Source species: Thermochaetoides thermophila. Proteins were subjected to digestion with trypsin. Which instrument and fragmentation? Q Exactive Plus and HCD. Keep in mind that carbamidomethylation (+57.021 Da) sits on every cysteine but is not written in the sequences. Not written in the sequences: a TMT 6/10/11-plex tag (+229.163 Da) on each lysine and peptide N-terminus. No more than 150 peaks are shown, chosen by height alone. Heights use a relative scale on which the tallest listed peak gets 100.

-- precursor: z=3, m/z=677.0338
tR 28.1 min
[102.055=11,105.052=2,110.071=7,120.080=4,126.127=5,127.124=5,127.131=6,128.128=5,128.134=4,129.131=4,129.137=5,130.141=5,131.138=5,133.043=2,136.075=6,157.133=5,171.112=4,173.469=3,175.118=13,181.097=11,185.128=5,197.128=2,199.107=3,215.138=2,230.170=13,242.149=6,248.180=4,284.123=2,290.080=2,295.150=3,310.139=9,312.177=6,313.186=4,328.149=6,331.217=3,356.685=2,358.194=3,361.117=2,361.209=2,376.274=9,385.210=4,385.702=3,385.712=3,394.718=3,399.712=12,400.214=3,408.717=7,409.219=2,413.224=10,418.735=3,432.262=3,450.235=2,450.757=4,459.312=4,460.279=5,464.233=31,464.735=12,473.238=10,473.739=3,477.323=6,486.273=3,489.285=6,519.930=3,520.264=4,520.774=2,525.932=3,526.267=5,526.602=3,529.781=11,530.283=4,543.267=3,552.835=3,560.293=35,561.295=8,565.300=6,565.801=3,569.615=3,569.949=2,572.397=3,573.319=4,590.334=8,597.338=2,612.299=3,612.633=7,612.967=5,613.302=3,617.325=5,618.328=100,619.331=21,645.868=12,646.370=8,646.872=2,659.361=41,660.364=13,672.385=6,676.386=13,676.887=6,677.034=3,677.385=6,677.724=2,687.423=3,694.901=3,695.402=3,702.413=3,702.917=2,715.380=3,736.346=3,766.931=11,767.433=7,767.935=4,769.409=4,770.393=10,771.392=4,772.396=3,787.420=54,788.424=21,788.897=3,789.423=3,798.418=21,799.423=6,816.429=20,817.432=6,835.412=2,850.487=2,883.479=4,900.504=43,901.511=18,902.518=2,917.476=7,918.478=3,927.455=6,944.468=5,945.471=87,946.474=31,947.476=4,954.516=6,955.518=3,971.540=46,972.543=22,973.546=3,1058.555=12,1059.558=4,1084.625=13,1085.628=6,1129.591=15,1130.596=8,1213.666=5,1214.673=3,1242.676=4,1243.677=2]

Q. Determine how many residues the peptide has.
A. A total of 16 residues.

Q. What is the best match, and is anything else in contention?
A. TTGEPTEIALQVFTHR - 99%

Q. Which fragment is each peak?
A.
b4 618.328
b7 945.471
y6 787.420
y8 971.540
y7 900.504
y5 659.361
y4 560.293
b7 13C 946.474
y8 13C 972.543
y6 13C 788.424
b4 13C 619.331
b6-H2O 798.418
b6 816.429
y7 13C 901.511
b9 1129.591
intact tag 230.170
y1 175.118
y5 13C 660.364
y9 1084.625
b8 1058.555
internal-PT-H2O 181.097
immonium E 102.055
y3 413.224
y6-NH3 770.393
internal-EPT-H2O 310.139
a4 590.334
y4 13C 561.295
b9 13C 1130.596
a7 917.476
immonium H 110.071
internal-EPT 328.149
y8-NH3 954.516
b3 489.285
y2 312.177
internal-LQ 242.149
b7-H2O 927.455
b6-H2O 13C 799.423
tag reporter 127.131
y9 13C 1085.628
b6 13C 817.432
tag reporter 129.137
tag reporter 130.141
tag reporter 126.127
y10 1213.666
tag reporter 127.124
tag reporter 128.128
tag reporter 131.138
internal-IA-CO 157.133
internal-IA 185.128
tag reporter 128.134
b7 13C2 947.476
y6-H2O 769.409
y7-NH3 883.479
b8 13C 1059.558
tag reporter 129.131
y6-NH3 13C 771.392
immonium F 120.080
y7++ 450.757
b10 1242.676
internal-PT-CO 171.112
y6-H2O++ 385.210
internal-ALQ 313.186
a7 13C 918.478
y6 13C2 789.423
internal-PT 199.107
b2 432.262
y6-NH3++ 385.702
a10 1214.673
y8 13C2 973.546
y8-NH3 13C 955.518
b1 331.217
y6-H2O++ 13C 385.712
precursor+++ 677.034
y8++ 486.273
y2-NH3 295.150
y4-NH3 543.267
y6-NH3 13C2 772.396
b5 715.380
y7 13C2 902.518
internal-GEP 284.123
b10 13C 1243.677

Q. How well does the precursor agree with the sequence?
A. The mass error is -2.3 ppm, as the calculated m/z is 677.0354.

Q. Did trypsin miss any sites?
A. None.

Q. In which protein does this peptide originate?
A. P-type Na(+) transporter (CTHT_0030720, G0S451, Chaetomium thermophilum), residues 496 to 511.